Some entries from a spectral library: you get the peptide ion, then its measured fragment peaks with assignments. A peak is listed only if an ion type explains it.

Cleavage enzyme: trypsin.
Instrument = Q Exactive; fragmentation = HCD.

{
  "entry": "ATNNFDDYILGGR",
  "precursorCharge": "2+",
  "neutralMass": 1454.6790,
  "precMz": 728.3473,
  "peaks": [[120.081, 272, "F immonium"], [136.076, 244, "Y immonium"], [145.097, 172, "a2+"], [155.082, 118, "b2-H2O+"], [173.092, 176, "b2+"], [175.119, 294, "y1+"], [228.135, 72, "internal-LGG"], [232.140, 127, "y2+"], [269.124, 90, "b3-H2O+"], [289.161, 603, "y3+"], [384.148, 130, "b4-NH3+"], [401.177, 133, "b4+"], [402.246, 678, "y4+"], [515.329, 428, "y5+"], [531.225, 67, "b5-NH3+"], [548.249, 67, "b5+"], [678.393, 579, "y6+"], [793.421, 523, "y7+"], [908.445, 999, "y8+"], [1055.514, 485, "y9+"], [1152.531, 73, "y10-NH3+"], [1169.567, 284, "y10+"], [1266.570, 72, "y11-NH3+"], [1283.590, 130, "y11+"]]
}
Posterior probability: 99%